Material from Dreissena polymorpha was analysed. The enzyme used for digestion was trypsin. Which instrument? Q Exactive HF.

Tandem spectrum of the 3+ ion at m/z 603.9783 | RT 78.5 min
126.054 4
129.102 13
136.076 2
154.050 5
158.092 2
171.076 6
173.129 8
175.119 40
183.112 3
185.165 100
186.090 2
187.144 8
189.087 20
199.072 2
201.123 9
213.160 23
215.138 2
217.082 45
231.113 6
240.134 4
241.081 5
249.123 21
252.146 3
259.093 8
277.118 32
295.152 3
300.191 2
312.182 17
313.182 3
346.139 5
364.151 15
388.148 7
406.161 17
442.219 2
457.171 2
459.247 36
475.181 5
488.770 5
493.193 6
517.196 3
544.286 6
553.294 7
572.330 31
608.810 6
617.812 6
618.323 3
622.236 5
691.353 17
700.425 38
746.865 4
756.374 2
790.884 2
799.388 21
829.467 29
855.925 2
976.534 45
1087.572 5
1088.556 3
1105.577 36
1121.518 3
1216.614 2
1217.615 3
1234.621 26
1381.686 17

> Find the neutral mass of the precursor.
1808.913 Da, i.e. (m/z − 1.00728) × 3.

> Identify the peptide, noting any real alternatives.
#1 VLSEFEEFEKLFHR, confident

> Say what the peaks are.
175.119 is y1, 312.182 is y2, 459.247 is y3, 572.330 is y4, 700.425 is y5, 829.467 is y6, 976.534 is y7, 488.770 is y7++, 1105.577 is y8, 553.294 is y8++, 1234.621 is y9, 617.812 is y9++, 1381.686 is y10, 691.353 is y10++, 799.388 is y12++, 855.925 is y13++, 213.160 is b2, 300.191 is b3, 158.092 is y1-NH3, 295.152 is y2-NH3, 442.219 is y3-NH3, 1087.572 is y8-H2O, 1088.556 is y8-NH3, 544.286 is y8-H2O++, 1216.614 is y9-H2O, 608.810 is y9-H2O++, 746.865 is y11-H2O++, 185.165 is a2, 173.129 is int(LS-CO), 183.112 is int(LS-H2O), 189.087 is int(SE-CO), 199.072 is int(SE-H2O), 201.123 is int(LS), 217.082 is int(SE), 241.081 is int(EE-H2O), 249.123 is int(EF-CO), 259.093 is int(EE), 277.118 is int(EF), 346.139 is int(SEF-H2O), 364.151 is int(SEF), 388.148 is int(EFE-H2O), 406.161 is int(EFE), 493.193 is int(SEFE), 1217.615 is y9-H2O 13C

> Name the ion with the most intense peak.
mz=185.165; ion=a2; description=the first 2 residues (VL), charge 1+, minus CO